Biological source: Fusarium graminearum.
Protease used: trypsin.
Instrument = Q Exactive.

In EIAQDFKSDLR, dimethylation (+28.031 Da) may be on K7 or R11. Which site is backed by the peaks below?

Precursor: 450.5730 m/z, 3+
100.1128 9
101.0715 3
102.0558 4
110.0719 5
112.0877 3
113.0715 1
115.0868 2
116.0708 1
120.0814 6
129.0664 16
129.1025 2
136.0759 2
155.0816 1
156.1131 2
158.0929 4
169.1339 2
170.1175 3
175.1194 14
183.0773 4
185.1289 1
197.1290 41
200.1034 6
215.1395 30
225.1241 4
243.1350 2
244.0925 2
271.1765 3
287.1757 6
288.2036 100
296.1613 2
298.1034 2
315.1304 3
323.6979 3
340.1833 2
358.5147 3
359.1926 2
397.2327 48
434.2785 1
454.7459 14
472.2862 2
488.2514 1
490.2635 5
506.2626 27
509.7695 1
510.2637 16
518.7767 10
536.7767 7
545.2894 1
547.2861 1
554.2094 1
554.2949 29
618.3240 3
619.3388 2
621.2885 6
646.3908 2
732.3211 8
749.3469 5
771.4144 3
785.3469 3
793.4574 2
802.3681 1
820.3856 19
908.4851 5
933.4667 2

K7 fits y1+ at 175.1194, y2+ at 288.2036 and y4+ at 490.2635; the alternative, R11, fails to. The modification is on K7: EIAQDFK[Dimethyl]SDLR.

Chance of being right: 90%
Assigned peaks:
immonium Q: 101.0715
a1+: 102.0558
immonium R-NH3: 112.0877
immonium F: 120.0814
y1-NH3+: 158.0929
y1+: 175.1194
int IA: 185.1289
int AQ: 200.1034
a2+: 215.1395
b2-H2O+: 225.1241
b2+: 243.1350
int QD: 244.0925
y2-NH3+: 271.1765
y2+: 288.2036
b3-H2O+: 296.1613
int AQD: 315.1304
y5++: 323.6979
int K[Dimethyl]SD: 359.1926
y6++: 397.2327
y7++: 454.7459
y4+: 490.2635
int DFK[Dimethyl]S: 506.2626
y8-H2O++: 509.7695
y8-NH3++: 510.2637
y8++: 518.7767
y9-H2O++: 545.2894
int QDFK[Dimethyl]: 547.2861
y9++: 554.2949
y5+: 646.3908
y6+: 793.4574
y7+: 908.4851